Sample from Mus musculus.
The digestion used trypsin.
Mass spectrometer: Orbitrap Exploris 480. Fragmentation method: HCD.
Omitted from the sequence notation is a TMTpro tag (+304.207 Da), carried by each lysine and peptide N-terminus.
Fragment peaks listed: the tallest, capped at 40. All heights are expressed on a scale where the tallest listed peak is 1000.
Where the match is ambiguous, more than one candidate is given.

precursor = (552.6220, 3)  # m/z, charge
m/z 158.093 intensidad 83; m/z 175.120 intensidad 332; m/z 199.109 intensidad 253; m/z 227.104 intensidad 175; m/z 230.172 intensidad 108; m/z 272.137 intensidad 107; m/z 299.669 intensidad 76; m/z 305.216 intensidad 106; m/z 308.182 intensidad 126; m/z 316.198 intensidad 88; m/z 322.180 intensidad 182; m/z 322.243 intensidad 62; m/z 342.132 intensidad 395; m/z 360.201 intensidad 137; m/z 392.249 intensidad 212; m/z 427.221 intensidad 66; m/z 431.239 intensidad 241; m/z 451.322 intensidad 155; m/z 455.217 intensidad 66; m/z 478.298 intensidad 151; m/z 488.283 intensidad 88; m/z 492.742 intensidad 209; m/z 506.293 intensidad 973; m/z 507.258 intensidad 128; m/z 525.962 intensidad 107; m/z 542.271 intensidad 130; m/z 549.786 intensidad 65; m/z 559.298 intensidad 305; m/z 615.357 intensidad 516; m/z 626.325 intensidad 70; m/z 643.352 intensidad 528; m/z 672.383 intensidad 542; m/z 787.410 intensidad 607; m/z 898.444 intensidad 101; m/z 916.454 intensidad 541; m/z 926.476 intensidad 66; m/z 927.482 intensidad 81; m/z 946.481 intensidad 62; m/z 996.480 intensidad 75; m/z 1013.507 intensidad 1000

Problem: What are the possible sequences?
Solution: SNHPEDLQAANR, confident, 99%

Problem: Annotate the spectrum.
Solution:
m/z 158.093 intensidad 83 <y(1)-NH3>; m/z 175.120 intensidad 332 <y(1)>; m/z 199.109 intensidad 253 <int(PE-CO)>; m/z 227.104 intensidad 175 <int(PE)>; m/z 230.172 intensidad 108 <n/a>; m/z 272.137 intensidad 107 <y(2)-NH3>; m/z 299.669 intensidad 76 <n/a>; m/z 305.216 intensidad 106 <whole tag>; m/z 308.182 intensidad 126 <n/a>; m/z 316.198 intensidad 88 <n/a>; m/z 322.180 intensidad 182 <b(3)²⁺>; m/z 322.243 intensidad 62 <n/a>; m/z 342.132 intensidad 395 <int(PED)>; m/z 360.201 intensidad 137 <y(3)>; m/z 392.249 intensidad 212 <b(1)>; m/z 427.221 intensidad 66 <n/a>; m/z 431.239 intensidad 241 <y(4)>; m/z 451.322 intensidad 155 <n/a>; m/z 455.217 intensidad 66 <int(PEDL)>; m/z 478.298 intensidad 151 <a(2)>; m/z 488.283 intensidad 88 <b(2)-H2O>; m/z 492.742 intensidad 209 <b(6)²⁺>; m/z 506.293 intensidad 973 <b(2)>; m/z 507.258 intensidad 128 <y(9)²⁺>; m/z 525.962 intensidad 107 <n/a>; m/z 542.271 intensidad 130 <y(5)-NH3>; m/z 549.786 intensidad 65 <n/a>; m/z 559.298 intensidad 305 <y(5)>; m/z 615.357 intensidad 516 <a(3)>; m/z 626.325 intensidad 70 <b(3)-NH3>; m/z 643.352 intensidad 528 <b(3)>; m/z 672.383 intensidad 542 <y(6)>; m/z 787.410 intensidad 607 <y(7)>; m/z 898.444 intensidad 101 <y(8)-H2O>; m/z 916.454 intensidad 541 <y(8)>; m/z 926.476 intensidad 66 <n/a>; m/z 927.482 intensidad 81 <n/a>; m/z 946.481 intensidad 62 <n/a>; m/z 996.480 intensidad 75 <y(9)-NH3>; m/z 1013.507 intensidad 1000 <y(9)>